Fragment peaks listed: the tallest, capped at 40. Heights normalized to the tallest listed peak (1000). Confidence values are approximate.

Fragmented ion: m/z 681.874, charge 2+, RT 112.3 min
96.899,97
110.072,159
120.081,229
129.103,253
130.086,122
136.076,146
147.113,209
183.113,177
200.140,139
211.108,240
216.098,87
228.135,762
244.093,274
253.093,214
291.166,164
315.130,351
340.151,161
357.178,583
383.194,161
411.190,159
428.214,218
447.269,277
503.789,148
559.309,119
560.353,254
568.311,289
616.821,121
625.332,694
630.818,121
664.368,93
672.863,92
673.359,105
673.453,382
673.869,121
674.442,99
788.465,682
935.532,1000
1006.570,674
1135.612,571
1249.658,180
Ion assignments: 120.081 immonium F | 129.103 y1-H2O | 130.086 y1-NH3 | 147.113 y1 | 200.140 a2 | 211.108 b2-NH3 | 216.098 internal NE-CO | 228.135 b2 | 244.093 internal NE | 291.166 y3 | 315.130 internal NEA | 340.151 b3-NH3 | 357.178 b3 | 411.190 b4-NH3 | 428.214 b4 | 447.269 y4 | 503.789 y9++ | 559.309 y10-H2O++ | 560.353 y5 | 568.311 y10++ | 616.821 y11-NH3++ | 625.332 y11++ | 672.863 parent-H2O++ | 673.359 parent-NH3++ | 788.465 y7 | 935.532 y8 | 1006.570 y9 | 1135.612 y10 | 1249.658 y11
Best match: INEAFDLLRSGK
Match probability: 99%
Modifications: none
Elemental formula: C60H99N17O19
Theoretical neutral mass: 1361.7303 Da
Matched intensity: 84%
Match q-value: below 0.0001
Protein match: Alcohol dehydrogenase 1 (Adh1, P00329)
Position in protein: 356-367
Taxon: Mus musculus

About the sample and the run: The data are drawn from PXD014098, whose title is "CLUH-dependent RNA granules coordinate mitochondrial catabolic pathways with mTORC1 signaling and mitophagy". Source organism: Mus musculus. The protease here was trypsin. Acquired on Q Exactive with HCD.